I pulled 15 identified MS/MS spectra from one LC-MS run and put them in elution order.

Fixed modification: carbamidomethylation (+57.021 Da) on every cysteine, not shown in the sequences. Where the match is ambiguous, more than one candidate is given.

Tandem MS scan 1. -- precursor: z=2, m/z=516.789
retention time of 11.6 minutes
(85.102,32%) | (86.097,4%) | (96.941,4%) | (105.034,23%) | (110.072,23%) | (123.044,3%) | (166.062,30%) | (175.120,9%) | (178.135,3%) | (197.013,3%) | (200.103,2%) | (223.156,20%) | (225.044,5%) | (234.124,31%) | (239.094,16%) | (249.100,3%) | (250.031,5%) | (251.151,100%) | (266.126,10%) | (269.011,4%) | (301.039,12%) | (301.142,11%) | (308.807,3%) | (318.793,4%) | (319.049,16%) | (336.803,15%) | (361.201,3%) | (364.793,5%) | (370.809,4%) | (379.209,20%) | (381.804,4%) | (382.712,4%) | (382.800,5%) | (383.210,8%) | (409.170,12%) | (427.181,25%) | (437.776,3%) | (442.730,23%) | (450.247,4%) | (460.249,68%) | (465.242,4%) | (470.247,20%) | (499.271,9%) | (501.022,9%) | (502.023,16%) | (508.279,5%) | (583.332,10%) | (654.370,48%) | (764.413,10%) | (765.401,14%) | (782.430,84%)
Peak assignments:
y1	175.12
y4	470.25
y5	583.33
y6	654.37
y7	782.43
y8++	460.25
b2	251.15
b3	379.21
b4	450.25
y7-H2O	764.41
y7-NH3	765.40
y7-H2O++	382.71
b3-H2O	361.20
a2	223.16
prec-NH3++	508.28
int. QA	200.10
int. HQ	266.13
imm L/I	86.10
imm H	110.07
Rank 1: LHQAISHAR
P(correct): 0.99
Alternative assignments: none in contention

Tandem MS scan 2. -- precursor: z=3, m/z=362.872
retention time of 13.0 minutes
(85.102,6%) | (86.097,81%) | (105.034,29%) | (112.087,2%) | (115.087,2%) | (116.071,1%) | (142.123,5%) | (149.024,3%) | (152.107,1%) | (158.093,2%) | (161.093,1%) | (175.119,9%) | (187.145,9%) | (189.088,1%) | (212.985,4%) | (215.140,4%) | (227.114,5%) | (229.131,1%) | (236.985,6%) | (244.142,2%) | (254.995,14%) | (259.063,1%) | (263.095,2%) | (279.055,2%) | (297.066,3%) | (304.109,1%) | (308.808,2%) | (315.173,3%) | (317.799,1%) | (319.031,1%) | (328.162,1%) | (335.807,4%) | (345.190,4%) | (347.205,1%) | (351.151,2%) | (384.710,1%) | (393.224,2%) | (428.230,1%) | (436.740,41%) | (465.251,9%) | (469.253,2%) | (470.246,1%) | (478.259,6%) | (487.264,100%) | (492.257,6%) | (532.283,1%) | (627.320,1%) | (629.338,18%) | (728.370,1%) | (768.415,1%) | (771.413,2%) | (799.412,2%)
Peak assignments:
y1	175.12
y3	347.21
y5	532.28
y6	629.34
y6++	315.17
y7++	393.22
y8++	436.74
y9++	487.26
b2	215.14
y1-NH3	158.09
y2-NH3	229.13
y7-NH3	768.42
y7-NH3++	384.71
y8-NH3++	428.23
y9-H2O++	478.26
a2	187.15
int. TS-CO	161.09
int. TS	189.09
int. SR	244.14
int. TSR	345.19
imm L/I	86.10
imm R-NH3	112.09
Rank 1: ITSRPGQTAR
P(correct): 0.99
Alternative assignments: none in contention

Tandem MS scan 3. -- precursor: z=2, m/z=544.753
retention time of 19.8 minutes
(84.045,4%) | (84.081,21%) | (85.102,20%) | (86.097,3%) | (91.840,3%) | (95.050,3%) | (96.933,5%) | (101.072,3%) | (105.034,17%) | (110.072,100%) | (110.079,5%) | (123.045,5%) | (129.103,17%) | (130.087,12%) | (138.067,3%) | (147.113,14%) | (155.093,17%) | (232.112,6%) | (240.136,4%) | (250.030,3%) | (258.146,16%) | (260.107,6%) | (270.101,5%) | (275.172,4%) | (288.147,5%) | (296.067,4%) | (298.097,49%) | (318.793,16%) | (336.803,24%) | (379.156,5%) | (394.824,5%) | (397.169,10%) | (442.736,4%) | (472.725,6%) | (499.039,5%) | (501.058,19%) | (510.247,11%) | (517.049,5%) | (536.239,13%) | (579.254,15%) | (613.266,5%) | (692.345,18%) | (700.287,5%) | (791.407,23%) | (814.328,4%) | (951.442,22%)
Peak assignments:
y1	147.11
y7	692.35
y8	791.41
y9	951.44
b2	298.10
b3	397.17
y1-H2O	129.10
y1-NH3	130.09
b3-H2O	379.16
a2	270.10
prec-NH3++	536.24
int. CV-CO	232.11
int. CV	260.11
imm Q-NH3	84.05
imm K-NH3	84.08
imm Q	101.07
imm H	110.07
Rank 1: HCVQAGMSAK
P(correct): 0.90
Alternative assignments: none in contention

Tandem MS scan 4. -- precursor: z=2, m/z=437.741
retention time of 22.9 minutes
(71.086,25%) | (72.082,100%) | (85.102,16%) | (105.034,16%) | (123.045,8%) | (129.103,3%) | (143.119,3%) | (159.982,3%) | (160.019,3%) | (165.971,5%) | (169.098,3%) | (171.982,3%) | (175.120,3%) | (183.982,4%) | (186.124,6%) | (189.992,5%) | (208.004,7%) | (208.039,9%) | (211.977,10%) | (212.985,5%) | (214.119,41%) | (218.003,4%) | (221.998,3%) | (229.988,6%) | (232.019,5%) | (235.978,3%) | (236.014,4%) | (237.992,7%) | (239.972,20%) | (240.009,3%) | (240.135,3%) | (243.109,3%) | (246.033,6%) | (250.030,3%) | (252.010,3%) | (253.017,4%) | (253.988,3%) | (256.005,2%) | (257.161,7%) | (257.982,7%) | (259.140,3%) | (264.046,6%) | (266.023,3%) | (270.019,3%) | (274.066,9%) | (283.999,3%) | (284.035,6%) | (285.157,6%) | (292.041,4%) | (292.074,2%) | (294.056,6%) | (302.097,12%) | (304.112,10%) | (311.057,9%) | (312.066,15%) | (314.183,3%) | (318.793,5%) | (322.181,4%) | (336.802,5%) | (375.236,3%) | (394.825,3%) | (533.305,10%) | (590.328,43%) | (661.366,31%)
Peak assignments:
y1	175.12
y3	375.24
y5	533.31
y6	590.33
y7	661.37
b3	214.12
b4	285.16
y2-NH3	259.14
y7-H2O++	322.18
a3	186.12
a4	257.16
imm V	72.08
Rank 1: GGVAGGTVTR
P(correct): 0.99
Alternative assignments: none in contention

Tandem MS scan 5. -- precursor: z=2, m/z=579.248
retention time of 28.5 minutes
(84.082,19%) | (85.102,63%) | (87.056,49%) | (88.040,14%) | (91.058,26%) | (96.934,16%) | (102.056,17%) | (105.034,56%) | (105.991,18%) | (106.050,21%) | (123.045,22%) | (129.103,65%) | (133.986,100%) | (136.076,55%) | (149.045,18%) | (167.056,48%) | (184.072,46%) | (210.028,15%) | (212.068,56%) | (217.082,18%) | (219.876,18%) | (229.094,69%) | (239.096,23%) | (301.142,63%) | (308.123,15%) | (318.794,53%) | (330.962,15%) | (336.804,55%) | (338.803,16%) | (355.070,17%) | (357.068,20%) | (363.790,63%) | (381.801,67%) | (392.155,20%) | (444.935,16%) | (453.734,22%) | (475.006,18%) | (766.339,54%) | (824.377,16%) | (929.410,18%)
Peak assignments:
y1	106.05
y7	766.34
y8	929.41
b2	229.09
b3	392.16
y1-H2O	88.04
y2-H2O	217.08
b2-NH3	212.07
a1	87.06
int. YSG	308.12
imm K-NH3	84.08
imm E	102.06
imm Y	136.08
Rank 1: NNYSGMKQES
P(correct): 0.90
Alternative assignments: none in contention

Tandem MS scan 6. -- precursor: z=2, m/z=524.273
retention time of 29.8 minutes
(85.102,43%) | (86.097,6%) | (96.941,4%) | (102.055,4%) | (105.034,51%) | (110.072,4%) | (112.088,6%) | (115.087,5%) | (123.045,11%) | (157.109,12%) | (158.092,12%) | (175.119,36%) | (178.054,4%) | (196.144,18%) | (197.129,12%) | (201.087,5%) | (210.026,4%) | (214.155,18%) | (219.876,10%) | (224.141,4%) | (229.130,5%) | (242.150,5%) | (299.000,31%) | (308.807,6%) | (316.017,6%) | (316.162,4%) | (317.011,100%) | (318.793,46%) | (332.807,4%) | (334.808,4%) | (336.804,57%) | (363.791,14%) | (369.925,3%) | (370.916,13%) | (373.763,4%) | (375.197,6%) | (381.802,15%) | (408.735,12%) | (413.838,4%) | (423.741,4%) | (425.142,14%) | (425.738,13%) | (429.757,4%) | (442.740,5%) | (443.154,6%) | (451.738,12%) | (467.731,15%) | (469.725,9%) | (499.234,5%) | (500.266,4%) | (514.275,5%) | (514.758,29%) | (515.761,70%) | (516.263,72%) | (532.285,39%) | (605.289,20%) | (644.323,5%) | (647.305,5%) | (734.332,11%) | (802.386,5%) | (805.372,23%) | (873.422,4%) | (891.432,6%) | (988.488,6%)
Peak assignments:
y1	175.12
y5	532.29
y6	647.31
y8	891.43
b4	516.26
b5	644.32
b7	802.39
b8	873.42
y1-H2O	157.11
y1-NH3	158.09
y2-NH3	229.13
y3-NH3	316.16
y5-H2O	514.28
b4-NH3	499.23
prec-NH3++	515.76
imm L/I	86.10
imm R-NH3	112.09
Rank 1: RMLDQASAR
P(correct): 0.99
Alternative assignments: none in contention

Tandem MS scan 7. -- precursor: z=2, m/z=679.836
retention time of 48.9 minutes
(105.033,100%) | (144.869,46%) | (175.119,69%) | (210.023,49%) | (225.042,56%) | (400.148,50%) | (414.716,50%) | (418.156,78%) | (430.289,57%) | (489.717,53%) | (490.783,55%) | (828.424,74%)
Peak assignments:
y1	175.12
y3	430.29
y7	828.42
y7++	414.72
b4	418.16
b4-H2O	400.15
Rank 1: SNSEIPDADVRR
P(correct): 0.90
Alternative assignments: none in contention

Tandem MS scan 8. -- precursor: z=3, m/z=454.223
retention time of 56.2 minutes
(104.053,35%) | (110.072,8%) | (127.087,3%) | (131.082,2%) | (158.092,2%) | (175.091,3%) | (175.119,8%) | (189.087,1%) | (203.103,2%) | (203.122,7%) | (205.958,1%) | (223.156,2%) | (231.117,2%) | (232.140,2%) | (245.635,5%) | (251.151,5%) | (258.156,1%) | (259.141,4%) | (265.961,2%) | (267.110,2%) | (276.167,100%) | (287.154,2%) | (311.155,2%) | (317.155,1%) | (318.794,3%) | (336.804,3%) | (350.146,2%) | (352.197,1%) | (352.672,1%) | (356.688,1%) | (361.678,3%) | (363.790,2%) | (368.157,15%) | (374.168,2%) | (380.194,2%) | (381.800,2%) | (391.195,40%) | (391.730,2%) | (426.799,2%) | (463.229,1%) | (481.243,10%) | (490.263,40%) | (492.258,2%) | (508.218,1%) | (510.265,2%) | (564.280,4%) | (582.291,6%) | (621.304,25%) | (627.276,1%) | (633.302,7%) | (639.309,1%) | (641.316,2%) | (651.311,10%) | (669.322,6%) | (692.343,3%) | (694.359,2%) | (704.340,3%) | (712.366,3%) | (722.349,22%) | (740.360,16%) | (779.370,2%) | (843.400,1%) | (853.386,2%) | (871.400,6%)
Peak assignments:
y1	175.12
y2	276.17
y3	391.20
y4	490.26
y4++	245.64
y5	621.30
y5++	311.16
y6	692.34
y7	779.37
b3	368.16
b4	481.24
b5	582.29
b6	669.32
b7	740.36
b8	871.40
y1-NH3	158.09
y2-H2O	258.16
y2-NH3	259.14
y3-NH3	374.17
b3-H2O	350.15
b4-H2O	463.23
b5-H2O	564.28
b6-H2O	651.31
b7-H2O	722.35
b7-H2O++	361.68
b8-H2O	853.39
a2	203.10
a7	712.37
a8	843.40
int. TS	189.09
int. MV-CO	203.12
int. HL-CO	223.16
int. MV	231.12
int. HL	251.15
int. EH	267.11
int. HLT	352.20
int. EHL	380.19
imm M	104.05
imm H	110.07
Rank 1: TEHLTSAMVDTR
P(correct): 0.99
Alternative assignments: none in contention

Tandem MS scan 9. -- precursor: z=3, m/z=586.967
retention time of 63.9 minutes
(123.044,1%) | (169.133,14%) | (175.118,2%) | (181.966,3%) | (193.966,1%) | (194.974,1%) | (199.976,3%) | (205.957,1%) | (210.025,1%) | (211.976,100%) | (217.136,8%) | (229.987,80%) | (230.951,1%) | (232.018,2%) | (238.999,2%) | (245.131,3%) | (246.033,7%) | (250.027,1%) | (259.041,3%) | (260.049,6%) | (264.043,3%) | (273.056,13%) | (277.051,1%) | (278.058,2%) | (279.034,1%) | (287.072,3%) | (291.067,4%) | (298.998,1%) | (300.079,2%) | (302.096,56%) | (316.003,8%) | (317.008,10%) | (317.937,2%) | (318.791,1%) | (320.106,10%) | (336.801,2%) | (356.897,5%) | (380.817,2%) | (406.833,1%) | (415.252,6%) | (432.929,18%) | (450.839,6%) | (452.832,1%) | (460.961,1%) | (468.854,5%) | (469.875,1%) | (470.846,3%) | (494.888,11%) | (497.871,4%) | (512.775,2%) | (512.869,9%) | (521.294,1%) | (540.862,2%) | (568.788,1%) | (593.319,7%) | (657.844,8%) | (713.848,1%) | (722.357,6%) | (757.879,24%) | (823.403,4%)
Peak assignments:
y1	175.12
y7++	415.25
y9++	521.29
y11++	593.32
y12++	657.84
y13++	722.36
y14++	757.88
y15++	823.40
b2	245.13
y9-NH3++	512.78
y13-NH3++	713.85
a2	217.14
Rank 1: LMAEEGSPDANRTIVR
P(correct): 0.90
Alternative assignments: none in contention

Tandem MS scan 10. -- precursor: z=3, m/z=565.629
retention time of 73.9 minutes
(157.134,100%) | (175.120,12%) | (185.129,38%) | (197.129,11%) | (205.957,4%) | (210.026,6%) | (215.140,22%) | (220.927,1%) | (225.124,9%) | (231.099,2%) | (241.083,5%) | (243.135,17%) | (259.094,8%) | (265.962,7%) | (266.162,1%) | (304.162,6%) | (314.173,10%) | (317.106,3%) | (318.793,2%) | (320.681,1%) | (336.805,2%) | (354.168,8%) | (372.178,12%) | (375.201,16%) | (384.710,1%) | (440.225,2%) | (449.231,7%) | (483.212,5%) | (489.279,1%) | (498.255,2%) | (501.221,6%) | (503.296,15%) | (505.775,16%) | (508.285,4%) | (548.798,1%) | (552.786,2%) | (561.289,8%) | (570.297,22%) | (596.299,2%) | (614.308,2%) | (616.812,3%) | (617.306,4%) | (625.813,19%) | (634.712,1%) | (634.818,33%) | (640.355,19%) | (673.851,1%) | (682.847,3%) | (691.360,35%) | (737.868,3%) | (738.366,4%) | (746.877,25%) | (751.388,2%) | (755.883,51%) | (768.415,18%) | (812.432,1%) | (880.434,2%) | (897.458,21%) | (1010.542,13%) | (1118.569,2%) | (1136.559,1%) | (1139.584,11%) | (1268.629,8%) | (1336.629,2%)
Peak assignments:
y1	175.12
y2	304.16
y3	375.20
y4	503.30
y5	640.36
y5++	320.68
y6	768.42
y6++	384.71
y7	897.46
y7++	449.23
y8	1010.54
y8++	505.78
y9	1139.58
y9++	570.30
y10	1268.63
y10++	634.82
y11++	691.36
y12++	755.88
b2	185.13
b3	314.17
y6-NH3	751.39
y7-NH3	880.43
y7-H2O++	440.23
y9-H2O++	561.29
y10-H2O++	625.81
y11-NH3++	682.85
y12-H2O++	746.88
a2	157.13
int. IE-CO	215.14
int. IE-H2O	225.12
int. EE-CO	231.10
int. EE-H2O	241.08
int. IE	243.14
int. EE	259.09
int. HK	266.16
int. ELE-H2O	354.17
int. ELE	372.18
int. ELEE	501.22
Rank 1: AIELEELEQHKAER
P(correct): 0.99
Alternative assignments: none in contention

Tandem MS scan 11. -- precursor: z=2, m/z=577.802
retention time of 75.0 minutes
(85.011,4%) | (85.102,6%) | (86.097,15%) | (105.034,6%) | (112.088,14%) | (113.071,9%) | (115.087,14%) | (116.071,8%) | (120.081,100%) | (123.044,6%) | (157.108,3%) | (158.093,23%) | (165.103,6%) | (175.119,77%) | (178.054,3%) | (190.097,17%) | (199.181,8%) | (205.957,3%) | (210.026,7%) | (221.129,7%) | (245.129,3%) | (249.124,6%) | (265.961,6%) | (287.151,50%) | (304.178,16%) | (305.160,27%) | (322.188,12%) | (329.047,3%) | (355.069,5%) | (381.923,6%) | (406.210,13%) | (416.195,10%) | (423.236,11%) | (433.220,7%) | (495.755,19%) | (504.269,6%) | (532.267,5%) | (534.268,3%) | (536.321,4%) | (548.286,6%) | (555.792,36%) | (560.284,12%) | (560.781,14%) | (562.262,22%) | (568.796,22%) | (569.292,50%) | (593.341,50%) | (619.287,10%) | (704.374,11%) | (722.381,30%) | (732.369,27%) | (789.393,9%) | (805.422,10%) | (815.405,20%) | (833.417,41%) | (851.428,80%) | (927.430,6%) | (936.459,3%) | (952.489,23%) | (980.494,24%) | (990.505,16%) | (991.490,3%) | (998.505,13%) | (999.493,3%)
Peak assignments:
y1	175.12
y2	322.19
y3	423.24
y4	536.32
y5	593.34
y6	722.38
y7	851.43
y8++	504.27
b2	304.18
b3	433.22
b4	562.26
b5	619.29
b6	732.37
b7	833.42
b8	980.49
y1-H2O	157.11
y1-NH3	158.09
y2-NH3	305.16
y3-NH3	406.21
y6-H2O	704.37
y8-NH3	990.51
y8-NH3++	495.76
b2-NH3	287.15
b3-NH3	416.20
b7-H2O	815.41
a4	534.27
a7	805.42
a8	952.49
prec-H2O++	568.80
prec-NH3++	569.29
int. TF-CO	221.13
int. TF	249.12
imm L/I	86.10
imm R-NH3	112.09
imm F	120.08
Rank 1: FREEGLTFR
P(correct): 0.99
Alternative assignments: none in contention

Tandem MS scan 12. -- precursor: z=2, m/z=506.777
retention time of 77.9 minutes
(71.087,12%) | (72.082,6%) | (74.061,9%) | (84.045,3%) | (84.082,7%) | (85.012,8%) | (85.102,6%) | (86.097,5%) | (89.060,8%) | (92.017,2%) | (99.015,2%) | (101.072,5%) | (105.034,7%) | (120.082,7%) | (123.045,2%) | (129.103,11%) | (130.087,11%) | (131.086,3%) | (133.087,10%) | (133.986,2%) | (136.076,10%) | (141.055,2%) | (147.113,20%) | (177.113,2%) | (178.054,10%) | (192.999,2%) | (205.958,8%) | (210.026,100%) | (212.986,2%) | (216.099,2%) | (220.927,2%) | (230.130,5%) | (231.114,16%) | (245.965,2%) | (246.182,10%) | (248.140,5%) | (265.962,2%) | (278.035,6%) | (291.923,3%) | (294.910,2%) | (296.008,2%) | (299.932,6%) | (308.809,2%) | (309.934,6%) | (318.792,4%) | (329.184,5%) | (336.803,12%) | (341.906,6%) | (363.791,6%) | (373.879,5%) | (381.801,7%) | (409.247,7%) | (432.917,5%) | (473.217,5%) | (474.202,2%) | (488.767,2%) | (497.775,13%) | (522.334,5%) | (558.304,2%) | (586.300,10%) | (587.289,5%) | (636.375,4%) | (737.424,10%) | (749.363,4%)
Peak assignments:
y1	147.11
y2	246.18
y3	409.25
y4	522.33
y5	636.38
y6	737.42
y1-H2O	129.10
y1-NH3	130.09
b4-H2O	473.22
b4-NH3	474.20
b5-H2O	586.30
b5-NH3	587.29
b6-H2O	749.36
a1	101.07
a2	248.14
prec-H2O++	497.78
int. TNL	329.18
imm V	72.08
imm T	74.06
imm Q-NH3	84.05
imm K-NH3	84.08
imm L/I	86.10
imm F	120.08
imm Y	136.08
Rank 1: QFTNLYVK
P(correct): 0.99
Alternative assignments: none in contention

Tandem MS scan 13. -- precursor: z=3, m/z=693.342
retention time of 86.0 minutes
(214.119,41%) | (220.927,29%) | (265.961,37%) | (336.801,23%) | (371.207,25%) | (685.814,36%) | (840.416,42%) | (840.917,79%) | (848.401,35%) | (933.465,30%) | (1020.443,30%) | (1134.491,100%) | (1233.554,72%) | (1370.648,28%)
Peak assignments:
y7	848.40
y9	1020.44
y10	1134.49
y11	1233.55
y12++	685.81
y15++	840.42
b2	214.12
y15++ iso1	840.92
Rank 1: VNNAPVLHVNGDDVEACVR
P(correct): 0.90
Alternative assignments: none in contention

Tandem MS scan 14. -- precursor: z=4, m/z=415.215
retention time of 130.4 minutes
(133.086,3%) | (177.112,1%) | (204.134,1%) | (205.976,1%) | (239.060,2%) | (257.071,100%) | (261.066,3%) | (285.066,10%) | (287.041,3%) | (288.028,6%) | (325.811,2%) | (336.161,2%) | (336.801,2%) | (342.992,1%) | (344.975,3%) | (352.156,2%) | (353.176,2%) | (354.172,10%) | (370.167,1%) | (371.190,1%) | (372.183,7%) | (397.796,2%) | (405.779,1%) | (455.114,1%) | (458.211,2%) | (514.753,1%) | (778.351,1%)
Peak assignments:
y2	204.13
b6	778.35
b7++	458.21
b8++	514.75
Rank 1: MRDFEVHLLPSEGK
P(correct): 0.90
Alternative assignments: none in contention

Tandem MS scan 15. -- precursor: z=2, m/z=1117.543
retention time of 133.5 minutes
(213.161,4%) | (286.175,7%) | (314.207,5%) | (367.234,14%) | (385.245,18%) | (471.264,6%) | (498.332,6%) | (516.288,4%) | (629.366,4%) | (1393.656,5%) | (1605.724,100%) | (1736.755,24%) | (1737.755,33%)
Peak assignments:
y5	471.26
y13	1393.66
y15	1605.72
y16	1736.76
b2	213.16
b3	314.21
b4	385.25
b5	498.33
b6	629.37
b4-H2O	367.23
int. LTA	286.18
y16 iso1	1737.76
Rank 1: VLTAIMPDESEEGIFMAGAPR
P(correct): 0.90
Alternative assignments: none in contention

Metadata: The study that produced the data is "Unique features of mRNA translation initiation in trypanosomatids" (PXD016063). Species listed for the study: Leishmania tarentolae and Trypanosoma cruzi strain CL Brener. The study determines the cryo-EM structure of the 43S pre-initiation complex from Trypanosoma cruzi and compares features with mammals. Mass spectrometry identified the protein composition of purified initiation complexes, including a kinetoplastid-specific DDX60-like helicase. Proteins precipitated with ammonium acetate in methanol, trypsin digested, analysed by nanoLC-MS/MS on a Q Exactive Plus with EASY-nLC 1000. The protease here was trypsin.